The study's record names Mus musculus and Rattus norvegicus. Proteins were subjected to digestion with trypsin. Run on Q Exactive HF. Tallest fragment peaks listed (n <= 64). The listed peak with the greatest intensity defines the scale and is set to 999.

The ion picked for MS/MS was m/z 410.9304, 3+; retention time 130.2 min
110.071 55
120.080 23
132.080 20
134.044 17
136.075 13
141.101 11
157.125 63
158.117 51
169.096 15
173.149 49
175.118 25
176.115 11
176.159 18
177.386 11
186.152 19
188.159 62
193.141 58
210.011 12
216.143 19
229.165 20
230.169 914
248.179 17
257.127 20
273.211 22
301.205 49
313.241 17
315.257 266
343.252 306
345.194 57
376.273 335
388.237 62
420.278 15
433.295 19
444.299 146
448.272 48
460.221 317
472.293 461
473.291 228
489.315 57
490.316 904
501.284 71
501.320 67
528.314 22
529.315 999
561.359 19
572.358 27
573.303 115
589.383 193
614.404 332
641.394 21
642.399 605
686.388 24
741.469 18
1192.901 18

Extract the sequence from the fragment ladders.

The precursor, m/z 410.9304 with charge state 3+, has neutral mass 1229.769 Da.

For the y series, read from the C-terminus and start from water plus a proton (19.018):
y1 376.273: +357.255 = K(+229.16)
y2 490.316: +114.043 = N
y3 589.383: +99.067 = V
MH+ - last y ion: 641.39 = residues left unassigned

b series, N-terminal end first, starting from the mass of a proton (1.007):
b1 343.252: +342.245 = L/I with the terminal +229.16
b2 472.293: +129.041 = E
b3 529.315: +57.022 = G
b4 642.399: +113.084 = L/I
b5 741.469: +99.070 = V
Last b ion to MH+ minus water: 471.30 = a gap that may be K(+229.16) + N (this step gives no order)

Matched peptide: [TMT6plex]-LEGIVNK[TMT6plex]. Calculated mass: 1229.775 Da. The mass differences alone cannot distinguish L from I.

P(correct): 99%
What each peak is: 230.169 tag ion; 315.257 a1+; 343.252 b1+; 376.273 y1+; 444.299 a2+; 472.293 b2+; 473.291 y2-NH3+; 490.316 y2+; 501.320 a3+; 529.315 b3+; 572.358 y3-NH3+; 589.383 y3+; 614.404 a4+; 642.399 b4+; 741.469 b5+